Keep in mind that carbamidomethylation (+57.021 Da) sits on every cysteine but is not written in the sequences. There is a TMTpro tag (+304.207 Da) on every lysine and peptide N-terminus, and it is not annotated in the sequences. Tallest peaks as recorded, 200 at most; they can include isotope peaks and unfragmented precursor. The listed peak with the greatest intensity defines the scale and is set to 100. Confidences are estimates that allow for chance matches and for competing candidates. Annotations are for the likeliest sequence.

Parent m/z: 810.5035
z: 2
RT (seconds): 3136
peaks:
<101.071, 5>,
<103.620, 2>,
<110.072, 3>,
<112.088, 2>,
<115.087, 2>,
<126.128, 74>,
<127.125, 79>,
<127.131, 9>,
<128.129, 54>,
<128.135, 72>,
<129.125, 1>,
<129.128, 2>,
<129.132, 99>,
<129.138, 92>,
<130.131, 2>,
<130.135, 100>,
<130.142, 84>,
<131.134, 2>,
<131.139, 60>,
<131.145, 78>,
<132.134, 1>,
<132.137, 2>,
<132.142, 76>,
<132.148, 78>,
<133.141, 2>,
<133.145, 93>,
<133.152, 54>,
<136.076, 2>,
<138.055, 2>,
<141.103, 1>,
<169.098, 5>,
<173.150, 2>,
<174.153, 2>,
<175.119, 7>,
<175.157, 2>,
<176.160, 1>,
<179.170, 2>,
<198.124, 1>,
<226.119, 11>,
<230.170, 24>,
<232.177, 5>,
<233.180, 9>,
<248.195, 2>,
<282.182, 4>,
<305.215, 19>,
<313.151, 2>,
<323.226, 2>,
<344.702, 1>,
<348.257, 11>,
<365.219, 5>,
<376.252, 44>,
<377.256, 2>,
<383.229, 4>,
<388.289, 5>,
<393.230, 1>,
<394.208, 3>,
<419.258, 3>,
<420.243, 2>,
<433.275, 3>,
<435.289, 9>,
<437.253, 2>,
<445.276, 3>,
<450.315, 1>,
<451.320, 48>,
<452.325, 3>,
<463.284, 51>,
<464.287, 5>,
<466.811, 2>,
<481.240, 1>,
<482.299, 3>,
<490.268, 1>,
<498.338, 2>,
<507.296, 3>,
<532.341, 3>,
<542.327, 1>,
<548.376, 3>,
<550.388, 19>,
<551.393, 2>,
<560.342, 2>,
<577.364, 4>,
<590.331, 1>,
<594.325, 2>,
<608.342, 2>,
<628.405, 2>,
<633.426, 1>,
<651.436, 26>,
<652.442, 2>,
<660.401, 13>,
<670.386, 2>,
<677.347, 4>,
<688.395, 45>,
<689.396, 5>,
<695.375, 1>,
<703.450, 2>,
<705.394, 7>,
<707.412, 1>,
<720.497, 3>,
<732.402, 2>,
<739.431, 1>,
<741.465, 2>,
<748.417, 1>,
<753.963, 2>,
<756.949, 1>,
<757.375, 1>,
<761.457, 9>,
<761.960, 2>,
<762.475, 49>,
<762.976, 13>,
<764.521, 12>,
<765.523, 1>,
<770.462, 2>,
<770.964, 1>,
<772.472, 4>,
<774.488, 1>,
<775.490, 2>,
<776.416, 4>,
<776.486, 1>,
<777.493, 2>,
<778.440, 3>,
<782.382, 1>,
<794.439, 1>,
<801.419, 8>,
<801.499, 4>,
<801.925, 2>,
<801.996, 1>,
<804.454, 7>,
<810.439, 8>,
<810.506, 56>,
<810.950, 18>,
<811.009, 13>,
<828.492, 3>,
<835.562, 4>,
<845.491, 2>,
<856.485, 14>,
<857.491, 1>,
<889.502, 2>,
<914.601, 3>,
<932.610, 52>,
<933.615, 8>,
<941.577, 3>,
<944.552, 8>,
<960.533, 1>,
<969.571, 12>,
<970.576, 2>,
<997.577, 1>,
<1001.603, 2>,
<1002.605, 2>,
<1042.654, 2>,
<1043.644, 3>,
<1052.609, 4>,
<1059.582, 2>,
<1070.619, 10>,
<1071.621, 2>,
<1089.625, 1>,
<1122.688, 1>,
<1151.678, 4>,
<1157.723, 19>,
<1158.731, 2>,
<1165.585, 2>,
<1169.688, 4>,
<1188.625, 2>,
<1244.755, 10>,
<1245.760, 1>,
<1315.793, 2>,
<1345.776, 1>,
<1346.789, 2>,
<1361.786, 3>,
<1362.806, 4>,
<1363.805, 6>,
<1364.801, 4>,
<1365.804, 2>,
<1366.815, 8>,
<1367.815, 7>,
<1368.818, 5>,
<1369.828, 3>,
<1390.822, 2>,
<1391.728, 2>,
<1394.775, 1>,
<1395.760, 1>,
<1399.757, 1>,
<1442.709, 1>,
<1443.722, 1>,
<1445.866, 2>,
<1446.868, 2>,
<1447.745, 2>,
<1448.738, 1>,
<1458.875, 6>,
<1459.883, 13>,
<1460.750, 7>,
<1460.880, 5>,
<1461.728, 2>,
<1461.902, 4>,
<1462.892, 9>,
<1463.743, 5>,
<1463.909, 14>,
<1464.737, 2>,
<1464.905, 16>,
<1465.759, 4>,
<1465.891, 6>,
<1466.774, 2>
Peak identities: 451.32 y1, 550.39 y2, 651.44 y3, 764.52 y4, 835.56 y5, 932.61 y6, 466.81 y6++, 1157.72 y8, 1244.76 y9, 376.25 b1, 463.28 b2, 560.34 b3, 688.40 b4, 856.49 b6, 969.57 b7, 1070.62 b8, 1169.69 b9, 633.43 y3-H2O, 914.60 y6-H2O, 1042.65 y7-H2O, 1043.64 y7-NH3, 445.28 b2-H2O, 542.33 b3-H2O, 670.39 b4-H2O, 1052.61 b8-H2O, 1151.68 b9-H2O, 348.26 a1, 435.29 a2, 532.34 a3, 660.40 a4, 828.49 a6, 941.58 a7, 801.50 precursor-H2O++, 810.51 precursor++, 141.10 PA-CO internal, 169.10 PA internal, 198.12 PQ-CO internal, 226.12 PQ internal, 282.18 PAL internal, 313.15 SPQ internal, 383.23 PALT internal, 394.21 PQPA internal, 482.30 PALTV internal, 507.30 PQPAL internal, 608.34 PQPALT internal, 101.07 Imm-Q, 305.22 tag ion, 126.13 tag reporter, 127.13 tag reporter, 127.13 tag reporter, 128.13 tag reporter, 128.14 tag reporter, 129.13 tag reporter, 129.13 tag reporter, 129.13 tag reporter, 129.14 tag reporter, 130.13 tag reporter, 130.14 tag reporter, 130.14 tag reporter, 131.13 tag reporter, 131.14 tag reporter, 131.15 tag reporter, 132.13 tag reporter, 132.14 tag reporter, 132.14 tag reporter, 132.15 tag reporter, 133.14 tag reporter, 133.15 tag reporter, 133.15 tag reporter, 377.26 b1 isotope, 452.33 y1 isotope, 464.29 b2 isotope, 551.39 y2 isotope, 652.44 y3 isotope, 689.40 b4 isotope, 765.52 y4 isotope, 802.00 precursor-H2O++ isotope, 811.01 precursor++ isotope, 857.49 b6 isotope, 933.62 y6 isotope, 970.58 b7 isotope, 1071.62 b8 isotope, 1158.73 y8 isotope, 1245.76 y9 isotope
Assignment: ASPQPALTVK (prob. 0.99)
Chemical formula: C61[13C]14H128N14[15N]4O20
Explained intensity: 79%
Backbone bonds with an ion: 9 of 9
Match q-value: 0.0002
Protein: Uncharacterized protein C19orf47 (C19orf47, Q8N9M1)
Protein positions: 305-314
Taxon: Homo sapiens
Measured neutral mass: 1618.992 Da
Residues the ladder does not order: none
Probable co-eluting peptide: QEDVIATANLSR/2 at m/z 810.95, with 175.12 y1, 677.35 b3, 732.40 y7, 776.42 b4, 944.55 y9, 960.53 b6, 1059.58 y10, 1188.63 y11

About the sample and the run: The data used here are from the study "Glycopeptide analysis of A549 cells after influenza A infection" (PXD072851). Cells lysed in strong lysis buffer, trypsin digestion, TMT labelling, glycopeptide enrichment with phenylboronic acid beads (glyco proteome), off-line pre-fractionation, nano-LC-MS/MS on Orbitrap (Q Exactive Plus / Exploris 480). Recorded for this sample: organism: Homo sapiens; influenza A virus; strain: A549; material: cells; fraction: F13. enzyme=trypsin. The experiment used HCD for fragmentation.